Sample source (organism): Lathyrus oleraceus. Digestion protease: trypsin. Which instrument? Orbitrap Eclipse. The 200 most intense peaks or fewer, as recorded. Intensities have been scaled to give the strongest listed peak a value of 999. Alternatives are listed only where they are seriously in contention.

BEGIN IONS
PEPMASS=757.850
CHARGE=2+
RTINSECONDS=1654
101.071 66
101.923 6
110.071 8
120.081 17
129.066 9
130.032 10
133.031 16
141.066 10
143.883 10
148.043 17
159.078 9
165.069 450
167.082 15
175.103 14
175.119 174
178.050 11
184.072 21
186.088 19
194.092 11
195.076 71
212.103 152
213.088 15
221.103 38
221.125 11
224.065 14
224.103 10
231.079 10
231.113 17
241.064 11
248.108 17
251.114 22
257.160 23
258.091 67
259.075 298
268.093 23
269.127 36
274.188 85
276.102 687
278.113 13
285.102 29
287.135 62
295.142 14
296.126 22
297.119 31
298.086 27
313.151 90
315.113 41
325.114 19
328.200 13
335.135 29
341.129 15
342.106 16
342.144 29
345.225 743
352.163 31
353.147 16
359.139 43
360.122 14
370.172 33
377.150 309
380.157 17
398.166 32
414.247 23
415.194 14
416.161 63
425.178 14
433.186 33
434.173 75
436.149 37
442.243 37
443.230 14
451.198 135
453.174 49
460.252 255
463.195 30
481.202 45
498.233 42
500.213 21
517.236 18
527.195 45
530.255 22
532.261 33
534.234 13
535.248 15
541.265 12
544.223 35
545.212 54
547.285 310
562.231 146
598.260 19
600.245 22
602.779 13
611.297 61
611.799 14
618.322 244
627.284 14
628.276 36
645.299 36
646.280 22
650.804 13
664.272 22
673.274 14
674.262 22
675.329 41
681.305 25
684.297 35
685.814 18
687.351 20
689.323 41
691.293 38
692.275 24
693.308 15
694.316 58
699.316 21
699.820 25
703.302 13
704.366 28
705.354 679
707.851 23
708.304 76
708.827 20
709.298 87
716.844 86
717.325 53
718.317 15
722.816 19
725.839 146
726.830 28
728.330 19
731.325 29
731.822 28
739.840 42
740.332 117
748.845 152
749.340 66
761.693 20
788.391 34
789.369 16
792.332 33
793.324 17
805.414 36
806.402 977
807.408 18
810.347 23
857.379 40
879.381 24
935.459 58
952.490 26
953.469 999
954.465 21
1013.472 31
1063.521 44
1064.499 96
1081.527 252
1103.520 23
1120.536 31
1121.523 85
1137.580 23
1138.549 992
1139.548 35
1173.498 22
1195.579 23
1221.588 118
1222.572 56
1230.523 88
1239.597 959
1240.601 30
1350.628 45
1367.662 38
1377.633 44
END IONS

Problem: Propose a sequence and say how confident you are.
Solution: M[+15.9949]QTGQFTSASN[+0.9840]AVR [near certain, 99%]

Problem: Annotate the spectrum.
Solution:
mz,ion
101.071,Q immonium
120.081,F immonium
141.066,internal TG-H2O
159.078,internal TG
175.119,y1
186.088,internal GQ
212.103,b2-CH4SO
248.108,a2
257.160,y2-NH3
258.091,b2-H2O
259.075,b2-NH3
269.127,internal QTG-H2O
274.188,y2
276.102,b2
287.135,internal QTG
313.151,b3-CH4SO
328.200,y3-NH3
345.225,y3
359.139,b3-H2O
360.122,b3-NH3
370.172,b4-CH4SO
377.150,b3
415.194,internal QTGQ
416.161,b4-H2O
434.173,b4
442.243,y4-H2O
443.230,y4-NH3
460.252,y4
498.233,b5-CH4SO
530.255,y5-NH3
532.261,y10-H2O 2+
534.234,a5
541.265,y10 2+
544.223,b5-H2O
547.285,y5
562.231,b5
611.297,y12-H2O 2+
611.799,y12-H2O 2+ isotope
618.322,y6
645.299,b6-CH4SO
675.329,y13-H2O 2+
681.305,a6
687.351,y7-H2O
691.293,b6-H2O
692.275,b6-NH3
705.354,y7
709.298,b6
748.845,precursor-H2O 2+
749.340,precursor-H2O 2+ isotope
788.391,y8-H2O
789.369,y8-NH3
792.332,b7-H2O
793.324,b7-NH3
806.402,y8
807.408,y8 isotope
810.347,b7
935.459,y9-H2O
953.469,y9
954.465,y9 isotope
1063.521,y10-H2O
1064.499,y10-NH3
1081.527,y10
1120.536,y11-H2O
1121.523,y11-NH3
1138.549,y11
1139.548,y11 isotope
1221.588,y12-H2O
1222.572,y12-NH3
1239.597,y12
1240.601,y12 isotope
1350.628,y13-NH3
1367.662,y13

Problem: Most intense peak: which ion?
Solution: m/z 953.469, ion y9, the last 9 residues (FTSASNAVR), charge 1+.

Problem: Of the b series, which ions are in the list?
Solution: b2, b3, b4, b5, b6 and b7.

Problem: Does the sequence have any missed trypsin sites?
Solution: The peptide contains none.